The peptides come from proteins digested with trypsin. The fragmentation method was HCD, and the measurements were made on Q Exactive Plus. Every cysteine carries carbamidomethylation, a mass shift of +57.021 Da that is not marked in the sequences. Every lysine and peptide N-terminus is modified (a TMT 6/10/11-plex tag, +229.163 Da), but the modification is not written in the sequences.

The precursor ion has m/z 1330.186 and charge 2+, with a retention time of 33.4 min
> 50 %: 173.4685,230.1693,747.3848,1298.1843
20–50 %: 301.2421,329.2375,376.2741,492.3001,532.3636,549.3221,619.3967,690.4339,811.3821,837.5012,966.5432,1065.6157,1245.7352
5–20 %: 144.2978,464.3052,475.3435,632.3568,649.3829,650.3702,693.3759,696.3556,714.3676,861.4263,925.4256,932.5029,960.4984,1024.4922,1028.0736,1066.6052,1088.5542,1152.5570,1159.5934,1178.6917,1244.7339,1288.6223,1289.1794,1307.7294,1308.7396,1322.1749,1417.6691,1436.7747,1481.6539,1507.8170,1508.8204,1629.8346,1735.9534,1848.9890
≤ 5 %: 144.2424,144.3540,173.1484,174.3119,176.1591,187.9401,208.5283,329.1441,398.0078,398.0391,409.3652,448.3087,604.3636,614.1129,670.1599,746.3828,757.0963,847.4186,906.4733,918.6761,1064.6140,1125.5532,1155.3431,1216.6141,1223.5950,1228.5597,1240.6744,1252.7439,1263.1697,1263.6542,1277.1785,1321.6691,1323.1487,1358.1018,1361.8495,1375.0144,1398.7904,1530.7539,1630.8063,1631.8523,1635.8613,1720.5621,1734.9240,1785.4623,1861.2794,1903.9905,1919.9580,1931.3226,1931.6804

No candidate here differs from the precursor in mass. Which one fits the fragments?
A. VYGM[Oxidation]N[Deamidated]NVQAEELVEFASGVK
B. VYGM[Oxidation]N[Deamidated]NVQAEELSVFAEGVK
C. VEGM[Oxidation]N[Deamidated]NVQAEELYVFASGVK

Option A.

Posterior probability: 99%
Fragment assignments:
m/z 1298.1843: precursor-CH4SO(2+)
m/z 747.3848: b5-CH4SO
m/z 230.1693: intact tag
m/z 376.2741: y1
m/z 329.2375: b1
m/z 532.3636: y3
m/z 837.5012: y6
m/z 619.3967: y4
m/z 966.5432: y7
m/z 811.3821: b5
m/z 301.2421: a1
m/z 690.4339: y5
m/z 492.3001: b2
m/z 1065.6157: y8
m/z 549.3221: b3
m/z 861.4263: b6-CH4SO
m/z 925.4256: b6
m/z 464.3052: a2
m/z 1088.5542: b8-CH4SO
m/z 960.4984: b7-CH4SO
m/z 632.3568: b4-CH4SO
m/z 475.3435: y2
m/z 696.3556: b4
m/z 1178.6917: y9
m/z 1508.8204: y12 iso1
m/z 1507.8170: y12
m/z 1308.7396: y10 iso1
m/z 1322.1749: precursor-NH3(2+) iso1
m/z 1307.7294: y10
m/z 1152.5570: b8
m/z 1436.7747: y11
m/z 1024.4922: b7
m/z 1417.6691: b11-CH4SO
m/z 1848.9890: y15
m/z 1159.5934: b9-CH4SO
m/z 1629.8346: b13-CH4SO
m/z 1481.6539: b11
m/z 1734.9240: y14
m/z 1223.5950: b9
m/z 1530.7539: b12-CH4SO
m/z 329.1441: int. N[Deamidated]NV
m/z 1635.8613: y13
m/z 1321.6691: precursor-NH3(2+)